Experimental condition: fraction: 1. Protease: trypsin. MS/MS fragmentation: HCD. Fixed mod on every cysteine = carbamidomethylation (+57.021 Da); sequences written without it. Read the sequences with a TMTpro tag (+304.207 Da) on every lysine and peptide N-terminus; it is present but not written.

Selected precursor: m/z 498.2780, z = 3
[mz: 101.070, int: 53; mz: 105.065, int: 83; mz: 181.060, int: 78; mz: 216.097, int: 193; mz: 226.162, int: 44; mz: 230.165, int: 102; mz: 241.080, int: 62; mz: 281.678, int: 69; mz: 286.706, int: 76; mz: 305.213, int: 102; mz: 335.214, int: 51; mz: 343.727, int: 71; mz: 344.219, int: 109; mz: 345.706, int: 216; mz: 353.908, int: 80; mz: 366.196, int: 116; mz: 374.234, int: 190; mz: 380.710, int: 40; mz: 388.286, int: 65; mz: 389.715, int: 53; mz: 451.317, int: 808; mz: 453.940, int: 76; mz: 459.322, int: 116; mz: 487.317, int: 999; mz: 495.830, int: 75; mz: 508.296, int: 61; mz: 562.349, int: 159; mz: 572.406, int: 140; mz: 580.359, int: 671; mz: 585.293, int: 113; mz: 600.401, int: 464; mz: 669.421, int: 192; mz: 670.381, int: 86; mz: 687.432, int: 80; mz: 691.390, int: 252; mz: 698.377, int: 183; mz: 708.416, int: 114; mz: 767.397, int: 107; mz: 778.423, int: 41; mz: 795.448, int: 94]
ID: S(+79.97)LLSQEK
Probability correct: 99%
Runners-up: none
Modifications: phosphorylation on S1; Molecular formula: C50[13C]14H112N11[15N]4O22P; Mass error: -4.9 ppm; Bonds covered: 5 of 6; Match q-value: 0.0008; Observed mass: 1491.812 Da; Order not fixed by the main ion series: S1-L2
Identified fragments:
b2-H3PO4 487.317
y1 451.317
y2 580.359
b3-H3PO4 600.401
y3-NH3 691.390
y3-H2O++ 345.706
internal SQ 216.097
b3 698.377
y2-H2O 562.349
y3 708.416
b2 585.293
b4-H2O 767.397
cleaved tag 305.213
y4 795.448
a3 670.381
b4-H3PO4 687.432
y2-H2O++ 281.678
Q immonium 101.070
y4-NH3++ 389.715
y1++ 226.162
y4-NH3 778.423